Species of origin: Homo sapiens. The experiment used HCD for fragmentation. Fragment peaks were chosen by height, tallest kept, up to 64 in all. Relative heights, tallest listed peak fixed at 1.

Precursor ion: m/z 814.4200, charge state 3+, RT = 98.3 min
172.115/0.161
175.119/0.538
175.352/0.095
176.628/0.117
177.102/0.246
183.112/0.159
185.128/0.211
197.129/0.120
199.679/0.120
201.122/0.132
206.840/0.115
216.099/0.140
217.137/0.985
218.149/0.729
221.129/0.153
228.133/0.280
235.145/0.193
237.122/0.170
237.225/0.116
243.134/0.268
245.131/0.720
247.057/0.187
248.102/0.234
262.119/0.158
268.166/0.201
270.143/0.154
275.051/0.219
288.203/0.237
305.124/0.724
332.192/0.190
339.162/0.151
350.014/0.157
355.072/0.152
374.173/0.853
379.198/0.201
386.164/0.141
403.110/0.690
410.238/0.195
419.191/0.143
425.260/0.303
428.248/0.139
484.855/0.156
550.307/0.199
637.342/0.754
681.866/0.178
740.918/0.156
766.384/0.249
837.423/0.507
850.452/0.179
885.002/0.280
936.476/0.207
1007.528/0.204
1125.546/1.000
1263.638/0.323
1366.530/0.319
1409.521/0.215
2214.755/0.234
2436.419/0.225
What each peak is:
  175.119 y1+ +R
  288.203 y2+ +L
  425.260 y3+ +H
  637.342 y5+ +PD
  766.384 y6+ +E
  837.423 y7+ +A
  1007.528 y9+ +AV
  1263.638 y13+
  245.131 b2+ +ML
  374.173 b3+ +E
  850.452 b8-H2O+
  1125.546 b22-NH3++
  217.137 a2+
  228.133 int(VQ)
  243.134 int(LE)
  262.119 int(FGG)
  268.166 int(PGL)
Match: MLEVQPGLYFGGAAAVAEPDHLR (prob. 0.90)
Elemental formula: C110H169N29O32S
Intensity explained: 47%
From protein: Dual specificity protein phosphatase 12 (DUSP12, Q9UNI6)
Residues: 27-49
Organism: Homo sapiens
Measured neutral mass: 2440.238 Da
Order not fixed by the main ion series: M1-L2, V4-F10, G11-A14, A15-V16, P19-D20